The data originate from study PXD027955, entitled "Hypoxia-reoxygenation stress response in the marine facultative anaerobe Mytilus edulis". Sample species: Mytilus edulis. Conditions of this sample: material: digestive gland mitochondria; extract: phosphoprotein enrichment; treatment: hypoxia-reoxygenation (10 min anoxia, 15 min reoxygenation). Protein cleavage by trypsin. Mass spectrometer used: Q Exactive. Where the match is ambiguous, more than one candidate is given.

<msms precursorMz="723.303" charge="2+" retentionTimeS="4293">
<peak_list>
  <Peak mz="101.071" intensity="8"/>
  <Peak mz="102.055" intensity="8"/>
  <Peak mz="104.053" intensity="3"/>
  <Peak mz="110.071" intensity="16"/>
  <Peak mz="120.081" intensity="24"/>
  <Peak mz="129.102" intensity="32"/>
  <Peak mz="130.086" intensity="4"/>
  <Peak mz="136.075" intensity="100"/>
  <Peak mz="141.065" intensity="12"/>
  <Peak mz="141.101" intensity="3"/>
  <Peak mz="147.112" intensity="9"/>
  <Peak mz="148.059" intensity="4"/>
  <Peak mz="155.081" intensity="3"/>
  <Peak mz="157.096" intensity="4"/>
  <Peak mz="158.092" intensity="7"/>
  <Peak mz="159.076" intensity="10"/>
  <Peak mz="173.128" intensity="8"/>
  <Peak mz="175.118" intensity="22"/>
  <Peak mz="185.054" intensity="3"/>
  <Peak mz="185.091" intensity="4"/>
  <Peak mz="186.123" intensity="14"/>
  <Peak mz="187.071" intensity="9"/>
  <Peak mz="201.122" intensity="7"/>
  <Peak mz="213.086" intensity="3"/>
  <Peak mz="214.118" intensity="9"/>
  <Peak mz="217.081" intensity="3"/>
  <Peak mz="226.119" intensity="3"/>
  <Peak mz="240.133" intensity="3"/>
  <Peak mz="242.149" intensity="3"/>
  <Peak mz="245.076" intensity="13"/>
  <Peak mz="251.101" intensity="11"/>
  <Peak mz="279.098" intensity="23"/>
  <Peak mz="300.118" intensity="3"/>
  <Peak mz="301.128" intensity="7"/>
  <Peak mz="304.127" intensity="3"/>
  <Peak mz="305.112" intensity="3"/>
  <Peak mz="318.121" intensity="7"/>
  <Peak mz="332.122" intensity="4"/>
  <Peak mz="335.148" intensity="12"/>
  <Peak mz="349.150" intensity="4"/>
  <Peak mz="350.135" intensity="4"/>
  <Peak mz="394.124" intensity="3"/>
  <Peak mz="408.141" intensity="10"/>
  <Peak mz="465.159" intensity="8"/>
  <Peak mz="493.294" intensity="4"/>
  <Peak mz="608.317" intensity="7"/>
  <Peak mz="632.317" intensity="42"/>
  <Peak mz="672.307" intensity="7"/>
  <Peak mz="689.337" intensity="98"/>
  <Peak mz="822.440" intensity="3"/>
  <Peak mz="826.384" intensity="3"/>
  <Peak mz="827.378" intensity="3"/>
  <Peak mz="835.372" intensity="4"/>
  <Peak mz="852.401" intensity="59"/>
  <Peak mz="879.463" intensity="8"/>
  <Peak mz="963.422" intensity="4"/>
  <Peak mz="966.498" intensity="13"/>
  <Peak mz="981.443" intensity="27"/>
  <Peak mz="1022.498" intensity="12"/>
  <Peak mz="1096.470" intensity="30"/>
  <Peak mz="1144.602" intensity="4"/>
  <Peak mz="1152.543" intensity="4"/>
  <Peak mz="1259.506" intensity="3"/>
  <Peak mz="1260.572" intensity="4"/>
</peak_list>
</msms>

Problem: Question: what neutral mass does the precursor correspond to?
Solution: The expression (m/z − 1.00728) × 2 evaluates to 1444.591 Da.

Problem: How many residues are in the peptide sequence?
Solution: 12 residues in total.

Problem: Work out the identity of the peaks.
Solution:
ion	m/z
y1 +R	175.118
y2 +C(cam)	335.148
y5 +PSI	632.317
y6 +G	689.337
y7 +Y	852.401
y8 +E	981.443
y9 +D	1096.470
b2 +AD	187.071
b3 +Y	350.135
b4 +D	465.159
y1-NH3	158.092
y2-NH3	318.121
y6-NH3	672.307
y7-NH3	835.372
b3-H2O	332.122
a2	159.076
internal GP	155.081
internal PS-CO	157.096
internal SI-CO	173.128
internal PS	185.091
internal SI	201.122
internal DE-CO	217.081
internal DE	245.076
internal DY-CO	251.101
internal DY	279.098
internal DYD	394.124
internal YDE	408.141
E immonium	102.055
Y immonium	136.075

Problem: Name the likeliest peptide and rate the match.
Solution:
- ADYDEYGPSIC(cam)R (very high)